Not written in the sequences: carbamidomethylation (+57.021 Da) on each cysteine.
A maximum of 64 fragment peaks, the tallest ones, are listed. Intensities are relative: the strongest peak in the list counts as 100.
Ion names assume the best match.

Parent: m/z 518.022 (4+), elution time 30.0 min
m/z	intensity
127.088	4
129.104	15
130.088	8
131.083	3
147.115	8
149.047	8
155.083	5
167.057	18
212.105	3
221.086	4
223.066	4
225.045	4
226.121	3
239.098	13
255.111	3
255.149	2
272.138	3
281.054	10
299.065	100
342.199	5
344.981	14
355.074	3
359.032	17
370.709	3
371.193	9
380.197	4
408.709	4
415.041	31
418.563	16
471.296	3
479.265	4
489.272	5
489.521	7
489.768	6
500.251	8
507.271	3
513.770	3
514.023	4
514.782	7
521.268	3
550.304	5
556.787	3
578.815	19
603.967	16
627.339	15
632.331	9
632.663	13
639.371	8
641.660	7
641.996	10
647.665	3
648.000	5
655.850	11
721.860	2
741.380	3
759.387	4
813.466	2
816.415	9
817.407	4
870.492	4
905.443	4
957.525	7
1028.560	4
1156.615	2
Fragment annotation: 129.104 [y1-H2O]; 130.088 [y1-NH3]; 147.115 [y1]; 212.105 [internal GPG]; 226.121 [internal PGA]; 418.563 [y13+++]; 471.296 [y4]; 479.265 [y9++]; 513.770 [precursor-NH3++++]; 514.023 [precursor-NH3++++ M+1]; 514.782 [y10++]; 521.268 [b10++]; 550.304 [y11++]; 556.787 [b11++]; 578.815 [y12++]; 603.967 [b18+++]; 627.339 [y13++]; 641.660 [b19+++]; 641.996 [b19+++ M+1]; 655.850 [y14++]; 721.860 [b15++]; 813.466 [y7]; 870.492 [y8]; 905.443 [b18++]; 957.525 [y9]; 1028.560 [y10]; 1156.615 [y12]
Sequence: EIKKQ[+0.9840]MGPGAASGGERPNLK - likely, 70%; EIKKQMGPGAASGGERPNLK picked at isotope +1 - long shot, 20%

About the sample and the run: Taxon: Homo sapiens. Precursor fragmentation: HCD.